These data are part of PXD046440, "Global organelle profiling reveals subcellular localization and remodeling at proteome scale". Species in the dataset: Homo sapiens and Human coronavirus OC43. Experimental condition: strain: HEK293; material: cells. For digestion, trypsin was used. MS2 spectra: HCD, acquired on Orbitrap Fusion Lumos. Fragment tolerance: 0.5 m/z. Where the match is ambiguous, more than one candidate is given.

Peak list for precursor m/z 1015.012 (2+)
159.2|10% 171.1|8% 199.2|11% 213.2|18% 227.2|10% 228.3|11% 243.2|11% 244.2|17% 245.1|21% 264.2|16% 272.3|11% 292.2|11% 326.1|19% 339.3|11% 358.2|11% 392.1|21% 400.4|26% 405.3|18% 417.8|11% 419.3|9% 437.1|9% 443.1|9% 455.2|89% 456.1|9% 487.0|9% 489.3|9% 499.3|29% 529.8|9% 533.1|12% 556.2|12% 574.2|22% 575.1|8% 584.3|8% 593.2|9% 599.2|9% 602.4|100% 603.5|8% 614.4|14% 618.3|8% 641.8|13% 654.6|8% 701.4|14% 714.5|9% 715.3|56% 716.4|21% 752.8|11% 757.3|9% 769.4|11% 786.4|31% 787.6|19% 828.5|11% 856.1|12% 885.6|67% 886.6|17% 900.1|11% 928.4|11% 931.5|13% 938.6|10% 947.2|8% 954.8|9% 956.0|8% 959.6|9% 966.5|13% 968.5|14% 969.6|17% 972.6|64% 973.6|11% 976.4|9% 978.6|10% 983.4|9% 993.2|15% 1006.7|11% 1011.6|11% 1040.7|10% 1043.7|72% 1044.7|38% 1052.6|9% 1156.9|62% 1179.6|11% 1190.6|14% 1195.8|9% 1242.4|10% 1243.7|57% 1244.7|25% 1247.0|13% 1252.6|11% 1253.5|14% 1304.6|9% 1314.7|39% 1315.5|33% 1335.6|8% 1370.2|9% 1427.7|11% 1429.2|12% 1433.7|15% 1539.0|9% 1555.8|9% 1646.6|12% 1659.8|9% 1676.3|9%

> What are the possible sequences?
(pyro)-QVDEFLASIASPSSDVPRK
Probability correct: 0.99

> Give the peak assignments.
326.1	b3
400.4	y3
455.2	b4
456.1	b4 iso1
487.0	y9++
499.3	y4
574.2	a5
584.3	b5-H2O
602.4	b5
603.5	b5 iso1
614.4	y5
701.4	y6
714.5	y14++
715.3	b6
716.4	b6 iso1
769.4	b7-NH3
786.4	b7
787.6	b7 iso1
885.6	y8
886.6	y8 iso1
959.6	y18++
968.5	b9-H2O
969.6	b9-NH3
972.6	y9
973.6	y9 iso1
1043.7	y10
1044.7	y10 iso1
1156.9	y11
1243.7	y12
1244.7	y12 iso1
1314.7	y13
1315.5	y13 iso1
1427.7	y14

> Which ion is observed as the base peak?
What appears at m/z 602.4 is b5, namely the first 5 residues (QVDEF), charge 1+.

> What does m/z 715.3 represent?
Peak at m/z 715.3, assigned b6: the first 6 residues (QVDEFL), charge 1+.